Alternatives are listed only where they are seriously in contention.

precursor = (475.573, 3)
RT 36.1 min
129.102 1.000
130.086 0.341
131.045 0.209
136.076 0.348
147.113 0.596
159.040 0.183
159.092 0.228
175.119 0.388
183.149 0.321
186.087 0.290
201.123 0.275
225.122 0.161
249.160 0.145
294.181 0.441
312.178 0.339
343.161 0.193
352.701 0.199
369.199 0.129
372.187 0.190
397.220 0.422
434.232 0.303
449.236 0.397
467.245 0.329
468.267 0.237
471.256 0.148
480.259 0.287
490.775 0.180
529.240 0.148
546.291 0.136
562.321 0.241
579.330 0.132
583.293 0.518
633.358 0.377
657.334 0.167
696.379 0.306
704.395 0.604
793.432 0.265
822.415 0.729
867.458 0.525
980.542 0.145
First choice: (+43.01)-DTGQLYAALHHR
Match confidence: confident
Next best: none in contention
Calculated monoisotopic mass: 1423.6957 Da | Share of listed intensity explained: 38% | Bond coverage: 9 of 11 | Protein match: Ran-binding protein 3 (RANBP3, Q9H6Z4) | Position in protein: 496-507 | Order taken from the database: T2-Q4
Annotation: 131.05 = a1; 136.08 = immonium Y; 159.04 = b1; 175.12 = y1; 225.12 = y3++; 312.18 = y2; 352.70 = y6++; 434.23 = y7++; 449.24 = y3; 490.78 = y8++; 546.29 = y9-NH3++; 562.32 = y4; 633.36 = y5; 704.40 = y6; 867.46 = y7; 980.54 = y8

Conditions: Origin (species): Homo sapiens. Conditions of this sample: clinical group: histologically normal; time: adult; material: monocytes; extract: basic reversed-phase peptide fractionation; method: basic reversed-phase fractionation, LTQ Orbitrap Elite; fraction: 10. The protease here was trypsin. MS2 fragmentation method: HCD.